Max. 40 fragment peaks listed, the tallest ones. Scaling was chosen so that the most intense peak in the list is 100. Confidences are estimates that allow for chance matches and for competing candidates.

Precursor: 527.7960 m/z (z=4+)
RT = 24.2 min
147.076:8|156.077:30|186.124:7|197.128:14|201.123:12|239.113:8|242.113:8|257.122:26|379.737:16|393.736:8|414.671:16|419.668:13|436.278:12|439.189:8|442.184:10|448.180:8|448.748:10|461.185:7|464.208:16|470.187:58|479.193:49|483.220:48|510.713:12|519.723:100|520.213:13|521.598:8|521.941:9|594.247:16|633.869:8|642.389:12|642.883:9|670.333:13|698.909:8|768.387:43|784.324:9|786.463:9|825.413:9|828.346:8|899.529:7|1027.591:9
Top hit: GKLRSPFLQKQLTQPETH (0.90)
Modifications: none
Elemental formula: C94H154N28O27
Theoretical neutral mass: 2107.1538 Da
Precursor mass error: +0.5 ppm
Cleavages seen: 8 of 17
Fragment annotation: y1 (156.077); b2 (186.124); y2-H2O (239.113); y4++ (242.113); y2 (257.122); b7++ (393.736); y4 (483.220); y5-NH3 (594.247); b11-NH3++ (633.869); b11++ (642.389); b7 (786.463); y7 (825.413); b8 (899.529); b9 (1027.591)

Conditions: Biological source: Homo sapiens. Conditions of this sample: material: blood serum; clinical group: healthy; extract: endogenous peptides (below 10 kDa ultrafiltrate, C18 desalted). The peptides under study were measured in the absence of a protease digestion step. Data were collected on Q Exactive HF.